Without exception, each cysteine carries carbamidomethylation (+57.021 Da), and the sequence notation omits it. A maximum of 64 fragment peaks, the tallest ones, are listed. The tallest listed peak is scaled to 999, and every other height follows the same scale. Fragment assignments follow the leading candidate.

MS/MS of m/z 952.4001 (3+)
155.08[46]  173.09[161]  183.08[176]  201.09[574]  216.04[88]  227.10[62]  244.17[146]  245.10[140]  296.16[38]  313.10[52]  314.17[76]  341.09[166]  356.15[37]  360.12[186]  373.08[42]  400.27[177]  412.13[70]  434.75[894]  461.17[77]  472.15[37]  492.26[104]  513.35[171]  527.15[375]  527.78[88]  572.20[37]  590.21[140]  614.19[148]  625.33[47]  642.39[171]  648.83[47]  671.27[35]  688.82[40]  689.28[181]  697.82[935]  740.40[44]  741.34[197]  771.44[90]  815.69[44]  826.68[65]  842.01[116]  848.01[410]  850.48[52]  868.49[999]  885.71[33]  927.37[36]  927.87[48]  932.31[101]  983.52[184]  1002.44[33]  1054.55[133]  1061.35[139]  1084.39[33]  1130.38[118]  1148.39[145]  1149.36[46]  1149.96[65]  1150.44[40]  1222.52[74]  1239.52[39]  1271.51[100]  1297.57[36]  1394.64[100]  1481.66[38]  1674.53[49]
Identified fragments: a2 173.09; b2-H2O 183.08; b2 201.09; imm(Y(ph)) 216.04; int PE 227.10; y2 244.17; int PM(+15.99) 245.10; b3-H2O 296.16; int PY(+79.97)-CO 313.10; b3 314.17; int PY(+79.97) 341.09; int PEE 356.15; int PM(+15.99)D 360.12; int Y(+79.97)E 373.08; y3 400.27; int PY(+79.97)A 412.13; y7(2+) 434.75; int PM(+15.99)DT 461.17; int EVY(+79.97) 472.15; y8(2+) 492.26; y4 513.35; int PY(+79.97)AD 527.15; y9(2+) 527.78; int PM(+15.99)DTE 590.21; int PEEIR 625.33; y5 642.39; y11-H2O(2+) 688.82; int PM(+15.99)DTEV 689.28; y11(2+) 697.82; y12(2+) 741.34; y6 771.44; y20(3+) 848.01; y7-H2O 850.48; y7 868.49; y21(3+) 885.71; y14(2+) 927.37; y14(2+)+i 927.87; y8 983.52; b9 1002.44; y9 1054.55; y20-CH4SO(2+) 1239.52; y20(2+) 1271.51; y10 1297.57; y11 1394.64; y12 1481.66
ID: EALPM(+15.99)DTEVY(+79.97)ESPY(+79.97)ADPEEIRPK
How sure: medium
Lower-ranked matches: EALPM(+15.99)DTEVYES(+79.97)PY(+79.97)ADPEEIRPK, very low; EALPM(+15.99)DT(+79.97)EVYESPY(+79.97)ADPEEIRPK, very low
The doubt is over which residue is modified.

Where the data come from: Origin: chemical peptide synthesis.